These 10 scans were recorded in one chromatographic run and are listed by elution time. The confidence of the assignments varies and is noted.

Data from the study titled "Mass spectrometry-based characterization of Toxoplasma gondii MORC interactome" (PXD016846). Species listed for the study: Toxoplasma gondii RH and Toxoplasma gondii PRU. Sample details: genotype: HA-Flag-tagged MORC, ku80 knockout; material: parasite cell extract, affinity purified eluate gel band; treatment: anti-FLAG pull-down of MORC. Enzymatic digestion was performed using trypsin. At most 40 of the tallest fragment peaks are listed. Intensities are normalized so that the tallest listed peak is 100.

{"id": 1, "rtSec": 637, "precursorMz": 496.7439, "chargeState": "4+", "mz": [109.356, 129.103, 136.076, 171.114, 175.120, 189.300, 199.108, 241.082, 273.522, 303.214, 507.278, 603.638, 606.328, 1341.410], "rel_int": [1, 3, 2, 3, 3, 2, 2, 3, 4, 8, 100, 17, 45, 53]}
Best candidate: WEEEAQPTPAAERGEKR
Estimated probability: 0.90
Matched peaks: 171.114 = int. PT-28; 175.120 = y1; 199.108 = int. PT; 303.214 = y2; 507.278 = y9^2; 606.328 = y11^2

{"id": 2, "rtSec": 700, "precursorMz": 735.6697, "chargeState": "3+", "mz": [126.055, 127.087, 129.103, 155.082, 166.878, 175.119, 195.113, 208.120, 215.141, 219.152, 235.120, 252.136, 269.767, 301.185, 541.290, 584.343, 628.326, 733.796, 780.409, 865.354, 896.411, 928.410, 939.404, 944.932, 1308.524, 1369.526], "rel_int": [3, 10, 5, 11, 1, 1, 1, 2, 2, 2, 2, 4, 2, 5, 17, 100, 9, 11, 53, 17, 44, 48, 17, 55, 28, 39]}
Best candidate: no reliable match

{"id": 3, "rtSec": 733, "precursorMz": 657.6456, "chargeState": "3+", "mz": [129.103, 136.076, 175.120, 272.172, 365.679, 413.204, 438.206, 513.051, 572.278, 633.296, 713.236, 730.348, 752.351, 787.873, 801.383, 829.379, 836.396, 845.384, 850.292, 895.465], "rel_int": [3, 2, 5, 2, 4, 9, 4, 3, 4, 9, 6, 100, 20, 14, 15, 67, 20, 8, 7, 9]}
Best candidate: GRQETAGEPSLDPGSGAADR
Estimated probability: 0.90
Protein: TPR domain-containing protein (BN1205_023900, A0A0F7V279)
Matched peaks: 175.120 = y1; 365.679 = y8^2; 413.204 = int. PSLD; 572.278 = b5; 633.296 = y7; 730.348 = y8; 801.383 = a8; 829.379 = b8; 845.384 = y9

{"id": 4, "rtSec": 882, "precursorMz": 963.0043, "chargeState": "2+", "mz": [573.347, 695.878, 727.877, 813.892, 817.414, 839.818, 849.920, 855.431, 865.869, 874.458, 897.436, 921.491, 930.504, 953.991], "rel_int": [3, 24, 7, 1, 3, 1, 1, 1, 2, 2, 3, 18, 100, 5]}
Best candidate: no reliable match

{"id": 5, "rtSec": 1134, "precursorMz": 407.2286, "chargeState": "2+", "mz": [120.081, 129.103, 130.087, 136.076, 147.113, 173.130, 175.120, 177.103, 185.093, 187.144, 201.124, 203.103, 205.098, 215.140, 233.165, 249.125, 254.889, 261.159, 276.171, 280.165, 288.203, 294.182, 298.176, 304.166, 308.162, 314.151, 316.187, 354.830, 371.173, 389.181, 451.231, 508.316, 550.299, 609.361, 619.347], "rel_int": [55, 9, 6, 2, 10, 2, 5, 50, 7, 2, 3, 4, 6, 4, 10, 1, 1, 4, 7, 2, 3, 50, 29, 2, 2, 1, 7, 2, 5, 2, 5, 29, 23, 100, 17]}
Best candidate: GFTTLFK
Estimated probability: 0.70
Other candidates: none of these - 0.30
Matched peaks: 120.081 = imm F; 129.103 = y1-18; 130.087 = y1-17; 147.113 = y1; 177.103 = a2; 185.093 = int. TT-18; 187.144 = int. TL-28; 203.103 = int. TT; 205.098 = b2; 215.140 = int. TL; 233.165 = int. LF-28; 249.125 = int. FT; 261.159 = int. LF; 276.171 = y2-18; 294.182 = y2; 298.176 = int. TTL-18; 316.187 = int. TTL; 389.181 = b4-18; 508.316 = y4; 609.361 = y5

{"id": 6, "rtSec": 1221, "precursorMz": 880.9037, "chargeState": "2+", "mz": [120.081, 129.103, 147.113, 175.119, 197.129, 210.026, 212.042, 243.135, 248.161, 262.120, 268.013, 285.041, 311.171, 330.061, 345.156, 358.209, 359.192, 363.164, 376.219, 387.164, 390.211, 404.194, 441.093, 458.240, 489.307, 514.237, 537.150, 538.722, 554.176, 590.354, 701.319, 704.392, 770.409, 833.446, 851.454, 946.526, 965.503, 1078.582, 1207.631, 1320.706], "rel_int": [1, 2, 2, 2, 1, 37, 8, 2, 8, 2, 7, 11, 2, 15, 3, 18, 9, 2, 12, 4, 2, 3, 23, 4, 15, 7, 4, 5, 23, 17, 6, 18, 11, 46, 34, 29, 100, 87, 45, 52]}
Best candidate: no peptide assigned

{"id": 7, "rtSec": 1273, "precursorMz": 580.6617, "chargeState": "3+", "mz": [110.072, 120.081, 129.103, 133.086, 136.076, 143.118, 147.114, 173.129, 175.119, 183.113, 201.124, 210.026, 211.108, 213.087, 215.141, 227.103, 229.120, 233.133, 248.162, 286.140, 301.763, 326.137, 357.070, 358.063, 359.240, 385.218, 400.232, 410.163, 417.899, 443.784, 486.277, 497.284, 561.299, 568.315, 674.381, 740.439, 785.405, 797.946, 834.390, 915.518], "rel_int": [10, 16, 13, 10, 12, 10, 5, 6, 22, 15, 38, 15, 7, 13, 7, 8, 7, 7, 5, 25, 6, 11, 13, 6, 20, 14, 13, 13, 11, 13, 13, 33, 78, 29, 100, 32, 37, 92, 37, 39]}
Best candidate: not identified

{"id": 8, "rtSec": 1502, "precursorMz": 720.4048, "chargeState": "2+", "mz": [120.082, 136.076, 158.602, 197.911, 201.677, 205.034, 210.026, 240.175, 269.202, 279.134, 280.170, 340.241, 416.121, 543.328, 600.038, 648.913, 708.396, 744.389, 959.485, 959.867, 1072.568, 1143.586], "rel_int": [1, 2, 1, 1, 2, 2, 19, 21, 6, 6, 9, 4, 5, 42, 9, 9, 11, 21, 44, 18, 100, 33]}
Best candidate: none found

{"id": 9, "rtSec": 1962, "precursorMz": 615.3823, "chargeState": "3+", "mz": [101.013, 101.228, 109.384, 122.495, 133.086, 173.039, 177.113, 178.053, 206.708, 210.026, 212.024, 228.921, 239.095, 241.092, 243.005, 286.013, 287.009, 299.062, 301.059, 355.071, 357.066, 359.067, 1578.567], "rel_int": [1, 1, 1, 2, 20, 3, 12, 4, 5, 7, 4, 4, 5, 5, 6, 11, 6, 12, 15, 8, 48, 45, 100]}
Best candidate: unassigned

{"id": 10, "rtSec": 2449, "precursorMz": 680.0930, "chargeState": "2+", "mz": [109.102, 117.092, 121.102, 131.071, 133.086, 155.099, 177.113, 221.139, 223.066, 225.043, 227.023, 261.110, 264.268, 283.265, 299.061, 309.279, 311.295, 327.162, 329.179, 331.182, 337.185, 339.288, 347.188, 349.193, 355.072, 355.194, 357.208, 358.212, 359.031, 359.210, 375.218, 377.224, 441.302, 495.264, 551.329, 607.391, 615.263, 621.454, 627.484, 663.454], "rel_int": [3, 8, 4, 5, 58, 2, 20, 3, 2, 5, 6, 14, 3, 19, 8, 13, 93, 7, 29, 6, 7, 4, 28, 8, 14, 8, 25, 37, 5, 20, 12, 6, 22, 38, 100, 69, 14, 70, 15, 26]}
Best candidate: no peptide assigned